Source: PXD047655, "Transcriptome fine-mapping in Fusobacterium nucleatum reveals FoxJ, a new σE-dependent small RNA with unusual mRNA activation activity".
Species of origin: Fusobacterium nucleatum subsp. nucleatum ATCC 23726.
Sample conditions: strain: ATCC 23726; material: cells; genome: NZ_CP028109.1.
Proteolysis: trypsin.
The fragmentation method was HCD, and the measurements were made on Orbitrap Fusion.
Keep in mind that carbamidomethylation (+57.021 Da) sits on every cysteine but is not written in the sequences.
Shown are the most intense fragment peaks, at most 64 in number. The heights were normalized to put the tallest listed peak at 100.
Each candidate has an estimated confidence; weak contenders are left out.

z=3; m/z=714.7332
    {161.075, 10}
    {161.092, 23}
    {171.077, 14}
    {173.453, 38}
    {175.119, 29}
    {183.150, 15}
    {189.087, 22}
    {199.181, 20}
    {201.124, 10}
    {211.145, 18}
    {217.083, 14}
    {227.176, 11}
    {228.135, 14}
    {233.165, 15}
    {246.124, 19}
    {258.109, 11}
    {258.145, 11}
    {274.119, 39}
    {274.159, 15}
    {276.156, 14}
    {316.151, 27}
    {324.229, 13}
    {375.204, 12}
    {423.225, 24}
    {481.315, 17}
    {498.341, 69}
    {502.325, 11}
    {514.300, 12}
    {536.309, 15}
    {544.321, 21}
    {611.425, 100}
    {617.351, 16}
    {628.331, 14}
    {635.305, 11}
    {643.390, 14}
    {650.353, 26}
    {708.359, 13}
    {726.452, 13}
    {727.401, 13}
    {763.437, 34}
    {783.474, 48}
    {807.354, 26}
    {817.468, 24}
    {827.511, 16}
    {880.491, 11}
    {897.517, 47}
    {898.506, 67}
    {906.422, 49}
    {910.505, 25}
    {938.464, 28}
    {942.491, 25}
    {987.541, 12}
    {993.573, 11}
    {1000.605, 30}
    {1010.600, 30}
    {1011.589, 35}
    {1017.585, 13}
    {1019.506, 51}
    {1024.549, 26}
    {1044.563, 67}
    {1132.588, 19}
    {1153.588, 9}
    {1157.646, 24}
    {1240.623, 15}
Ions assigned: [(175.12, "y1 +R"), (498.34, "y4 +PLI"), (611.43, "y5 +I"), (726.45, "y6 +D"), (783.47, "y7 +G"), (897.52, "y8 +N"), (1010.60, "y9 +I"), (635.31, "b5"), (807.35, "b7 +GD"), (906.42, "b8 +V"), (1019.51, "b9 +L"), (1132.59, "b10 +I"), (481.32, "y4-NH3"), (880.49, "y8-NH3"), (993.57, "y9-NH3"), (942.49, "y17-NH3(2+)"), (324.23, "internal-IPL")]
Sequence: IKDYDGDVLIINGDIPLIR 99%
Mods: none; Monoisotopic mass: 2141.1732 Da; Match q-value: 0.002; From protein: Bifunctional protein GlmU (glmU, Q8RHM3); Residues: 87-105; Species: Fusobacterium nucleatum
Apparently also in the isolation window: TSSENFLNLFEK [z=2] - b2 189.09, y2 276.16, y3 423.23, y4 536.31, y5 650.35, y6 763.44, y7 910.51, y8 1024.55, y9 1153.59, y10 1240.62